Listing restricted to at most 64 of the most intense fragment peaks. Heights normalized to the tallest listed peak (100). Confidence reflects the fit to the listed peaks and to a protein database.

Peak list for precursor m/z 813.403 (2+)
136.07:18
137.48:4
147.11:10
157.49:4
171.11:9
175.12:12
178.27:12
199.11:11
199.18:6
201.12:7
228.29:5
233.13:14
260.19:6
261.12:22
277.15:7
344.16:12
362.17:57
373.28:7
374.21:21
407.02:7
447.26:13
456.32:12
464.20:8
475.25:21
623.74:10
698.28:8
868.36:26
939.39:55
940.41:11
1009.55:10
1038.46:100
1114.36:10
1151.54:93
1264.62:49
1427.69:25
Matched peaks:
175.12 → y(1)
464.20 → y(3)
868.36 → y(6)
939.39 → y(7)
1038.46 → y(8)
1151.54 → y(9)
1264.62 → y(10)
1427.69 → y(11)
199.11 → b(2)
362.17 → b(3)
475.25 → b(4)
344.16 → b(3)-18
171.11 → a(2)
447.26 → a(4)
233.13 → internal PY-28
261.12 → internal PY
277.15 → internal YI
374.21 → internal PYI
Suggested sequence: TPYIIVAFQEC(cam)ER - very strong, 99%
Modifications: carbamidomethylation on C11 | Share of listed intensity explained: 79% | Backbone bonds with an ion: 8 of 12 | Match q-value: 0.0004 | Stretches of unproven order: T1-P2, F8-E10, C11-E12

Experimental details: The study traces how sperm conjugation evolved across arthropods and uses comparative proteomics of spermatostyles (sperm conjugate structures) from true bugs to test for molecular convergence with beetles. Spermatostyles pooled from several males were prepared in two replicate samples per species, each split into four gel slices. Sample conditions: organism: Lepyronia quadrangularis; material: spermatostyles (pooled from several males); extract: SDS-PAGE gel slice, in-gel tryptic digest; fraction: gel slice 1. The digest was prepared with trypsin. For these measurements the instrument was Orbitrap Fusion Lumos.